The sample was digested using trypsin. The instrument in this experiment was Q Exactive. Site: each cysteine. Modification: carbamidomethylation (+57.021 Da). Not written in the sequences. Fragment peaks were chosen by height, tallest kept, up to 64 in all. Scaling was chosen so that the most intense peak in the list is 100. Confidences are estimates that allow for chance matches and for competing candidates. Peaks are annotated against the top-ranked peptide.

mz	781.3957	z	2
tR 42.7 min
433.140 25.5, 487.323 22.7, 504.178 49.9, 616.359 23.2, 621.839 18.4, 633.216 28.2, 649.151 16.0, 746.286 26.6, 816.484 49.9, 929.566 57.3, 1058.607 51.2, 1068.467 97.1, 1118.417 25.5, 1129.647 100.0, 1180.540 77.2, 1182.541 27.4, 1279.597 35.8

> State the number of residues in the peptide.
The peptide has 13 residues.

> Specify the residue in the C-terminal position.
Lysine, symbol K.

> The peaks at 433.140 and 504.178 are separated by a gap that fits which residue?
The spacing comes out at 71.038. That corresponds to alanine (A), residue mass 71.037.

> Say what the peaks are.
  487.323 y4
  616.359 y5 +E
  816.484 y7 +SI
  929.566 y8 +L
  1058.607 y9 +E
  1129.647 y10 +A
  433.140 b3 +(ac)-M(ox)DQ
  504.178 b4 +A
  633.216 b5 +E

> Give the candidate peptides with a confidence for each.
(ac)-M(ox)DQAELSIEQVLK
Assignment confidence: firm

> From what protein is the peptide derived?
V-type proton ATPase subunit H (VHA-H, Q9LX65), residues 1 to 13 (not unique: other genes encoding it, 5).

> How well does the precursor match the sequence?
+4.0 ppm, based on a calculated m/z of 781.3925.

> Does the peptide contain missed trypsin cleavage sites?
It has none.

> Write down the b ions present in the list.
b3, b4 and b5.